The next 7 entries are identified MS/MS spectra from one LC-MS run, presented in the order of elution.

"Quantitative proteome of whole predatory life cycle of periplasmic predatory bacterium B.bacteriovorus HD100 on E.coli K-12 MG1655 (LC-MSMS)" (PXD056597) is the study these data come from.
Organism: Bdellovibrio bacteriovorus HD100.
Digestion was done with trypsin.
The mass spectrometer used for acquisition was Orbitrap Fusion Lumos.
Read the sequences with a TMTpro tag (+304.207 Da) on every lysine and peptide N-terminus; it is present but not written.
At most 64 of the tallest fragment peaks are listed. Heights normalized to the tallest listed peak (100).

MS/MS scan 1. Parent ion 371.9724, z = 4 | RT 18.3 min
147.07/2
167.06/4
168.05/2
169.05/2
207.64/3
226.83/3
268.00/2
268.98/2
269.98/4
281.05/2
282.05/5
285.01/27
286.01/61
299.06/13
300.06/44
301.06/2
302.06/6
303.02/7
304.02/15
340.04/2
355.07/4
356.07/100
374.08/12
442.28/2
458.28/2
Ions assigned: 442.28 is b1; 458.28 is y6 2+
Call: HQGGGHKR (confidence 90%)
Modified residues: only the fixed ones
Molecular formula: C51[13C]14H107N19[15N]4O16
Monoisotopic mass: 1483.8617 Da
Matched intensity: 1%
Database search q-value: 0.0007
Residues whose order the peaks leave open: G3-R8

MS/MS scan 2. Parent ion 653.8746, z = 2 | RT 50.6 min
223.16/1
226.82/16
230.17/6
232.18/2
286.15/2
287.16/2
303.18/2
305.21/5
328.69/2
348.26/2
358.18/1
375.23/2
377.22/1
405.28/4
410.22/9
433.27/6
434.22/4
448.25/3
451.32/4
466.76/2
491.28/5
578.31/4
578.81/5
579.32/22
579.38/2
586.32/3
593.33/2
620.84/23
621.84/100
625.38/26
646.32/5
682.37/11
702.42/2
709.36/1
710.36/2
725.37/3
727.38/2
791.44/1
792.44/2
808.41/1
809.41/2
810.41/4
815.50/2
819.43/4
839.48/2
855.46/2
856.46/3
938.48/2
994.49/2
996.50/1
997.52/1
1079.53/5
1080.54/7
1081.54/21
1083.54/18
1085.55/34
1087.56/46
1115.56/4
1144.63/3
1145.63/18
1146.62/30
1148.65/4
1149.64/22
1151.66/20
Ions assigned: 305.21 is whole tag; 375.23 is y3; 410.22 is b4 2+; 466.76 is b5 2+; 625.38 is y5; 682.37 is b3; 791.44 is a4; 819.43 is b4; 839.48 is y7
Call: YVDHIISR (confidence 90%)
Modified residues: only the fixed ones
Molecular formula: C53[13C]7H96N14[15N]2O16
Monoisotopic mass: 1305.7366 Da
Matched intensity: 11%
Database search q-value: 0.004
Residues whose order the peaks leave open: V2-D3, I6-R8

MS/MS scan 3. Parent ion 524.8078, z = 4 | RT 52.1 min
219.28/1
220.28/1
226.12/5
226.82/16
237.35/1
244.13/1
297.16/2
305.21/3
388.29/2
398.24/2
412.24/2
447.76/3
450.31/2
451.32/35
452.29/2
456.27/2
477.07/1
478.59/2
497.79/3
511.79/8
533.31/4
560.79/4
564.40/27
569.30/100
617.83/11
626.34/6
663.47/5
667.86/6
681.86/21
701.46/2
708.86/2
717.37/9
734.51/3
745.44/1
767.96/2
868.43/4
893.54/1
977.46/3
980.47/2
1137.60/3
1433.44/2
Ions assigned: 226.12 is int. PQ; 297.16 is int. PQA; 305.21 is whole tag; 412.24 is b4 2+; 447.76 is b5 2+; 451.32 is y1; 511.79 is b6 2+; 560.79 is b7-NH3 2+; 564.40 is y2; 569.30 is b7 2+; 617.83 is b8 2+; 663.47 is y3; 681.86 is b9 2+; 708.86 is b10-NH3 2+; 717.37 is b10 2+; 734.51 is y4; 1137.60 is b7
Call: RAQYAQDPQAVLK (confidence 99%)
Modified residues: only the fixed ones
Molecular formula: C81[13C]14H156N22[15N]4O26
Monoisotopic mass: 2095.2035 Da
Matched intensity: 78%
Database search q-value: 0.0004
Residues whose order the peaks leave open: R1-Y4

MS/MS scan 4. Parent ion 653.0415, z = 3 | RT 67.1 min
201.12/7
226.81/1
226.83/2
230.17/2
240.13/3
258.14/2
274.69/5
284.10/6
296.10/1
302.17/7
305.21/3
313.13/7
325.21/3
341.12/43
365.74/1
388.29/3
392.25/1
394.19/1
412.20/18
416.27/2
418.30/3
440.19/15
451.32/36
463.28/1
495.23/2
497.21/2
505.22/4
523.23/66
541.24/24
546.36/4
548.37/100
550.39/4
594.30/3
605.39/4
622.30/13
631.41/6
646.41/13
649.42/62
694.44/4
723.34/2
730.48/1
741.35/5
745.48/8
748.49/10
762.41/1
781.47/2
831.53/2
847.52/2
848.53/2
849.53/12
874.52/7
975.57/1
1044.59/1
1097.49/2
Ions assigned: 305.21 is whole tag; 418.30 is b1; 451.32 is y1; 550.39 is y2; 646.41 is b3; 694.44 is y4; 745.48 is b4; 781.47 is y5; 874.52 is b5; 975.57 is b6; 1044.59 is b7-H2O
Call: LLDVETSNSGSVK (confidence 90%)
Modified residues: only the fixed ones
Molecular formula: C72[13C]14H147N17[15N]4O29
Monoisotopic mass: 1956.1025 Da
Matched intensity: 15%
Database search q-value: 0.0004
Residues whose order the peaks leave open: L2-D3, S7-N8, G10-S11

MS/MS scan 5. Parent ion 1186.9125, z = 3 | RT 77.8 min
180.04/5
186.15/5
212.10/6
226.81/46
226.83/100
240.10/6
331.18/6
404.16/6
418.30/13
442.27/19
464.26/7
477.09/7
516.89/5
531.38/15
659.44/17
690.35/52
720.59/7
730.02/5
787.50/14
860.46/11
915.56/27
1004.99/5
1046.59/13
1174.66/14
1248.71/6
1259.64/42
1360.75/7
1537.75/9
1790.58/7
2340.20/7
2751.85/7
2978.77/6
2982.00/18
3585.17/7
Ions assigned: 212.10 is int. PN; 418.30 is b1; 464.26 is y4; 531.38 is b2; 659.44 is b3; 690.35 is y6; 787.50 is b4; 860.46 is y8; 915.56 is b5; 1046.59 is b6; 1174.66 is b7; 1259.64 is y12
Call: LLQQQMQGQQQEDYGGYPNSTGLPEAAFR (confidence 90%)
Modified residues: only the fixed ones
Molecular formula: C148[13C]7H237N41[15N]2O51S
Monoisotopic mass: 3557.7170 Da
Matched intensity: 44%
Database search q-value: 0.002
Residues whose order the peaks leave open: G8-Y17, P18-T21, G22-L23, P24-E25, A26-R29

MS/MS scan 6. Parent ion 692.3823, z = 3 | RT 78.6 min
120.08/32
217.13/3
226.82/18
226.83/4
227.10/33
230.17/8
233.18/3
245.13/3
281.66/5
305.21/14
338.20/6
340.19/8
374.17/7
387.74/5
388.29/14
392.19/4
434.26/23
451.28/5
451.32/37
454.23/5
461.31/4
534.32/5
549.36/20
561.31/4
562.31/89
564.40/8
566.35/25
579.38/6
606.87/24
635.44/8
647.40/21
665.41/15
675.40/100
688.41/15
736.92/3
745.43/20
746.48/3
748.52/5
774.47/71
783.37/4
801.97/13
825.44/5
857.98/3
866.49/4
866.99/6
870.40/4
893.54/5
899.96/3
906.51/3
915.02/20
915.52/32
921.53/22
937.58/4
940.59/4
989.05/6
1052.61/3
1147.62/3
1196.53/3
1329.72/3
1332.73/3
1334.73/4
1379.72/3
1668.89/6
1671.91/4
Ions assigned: 305.21 is whole tag; 451.32 is y1; 564.40 is y2; 635.44 is y3; 688.41 is y10-H2O 2+; 748.52 is y4; 783.37 is b4; 870.40 is b5; 1196.53 is b8-H2O
Call: DMMTSQESIIALK (confidence 90%)
Modified residues: only the fixed ones
Molecular formula: C77[13C]14H157N17[15N]4O28S2
Monoisotopic mass: 2074.1299 Da
Matched intensity: 12%
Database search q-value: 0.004
Residues whose order the peaks leave open: D1-T4, Q6-I9

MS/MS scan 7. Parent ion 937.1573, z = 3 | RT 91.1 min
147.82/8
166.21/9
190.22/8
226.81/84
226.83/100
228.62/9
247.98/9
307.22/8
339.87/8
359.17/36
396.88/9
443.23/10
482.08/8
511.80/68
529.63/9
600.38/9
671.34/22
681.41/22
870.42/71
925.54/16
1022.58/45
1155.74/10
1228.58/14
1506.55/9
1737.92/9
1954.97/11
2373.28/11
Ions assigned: 359.17 is int. PFN; 443.23 is int. PPFT; 511.80 is y6 2+; 681.41 is y3; 870.42 is b5; 925.54 is y5; 1022.58 is y6; 1228.58 is b8
Call: SYEGEPFNIIFADPPFTEK (confidence 90%)
Modified residues: only the fixed ones
Molecular formula: C120[13C]14H195N23[15N]4O38
Monoisotopic mass: 2808.4507 Da
Matched intensity: 45%
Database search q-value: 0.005
Residues whose order the peaks leave open: S1-E5, P6-N8, I9-D13, P15-F16, T17-K19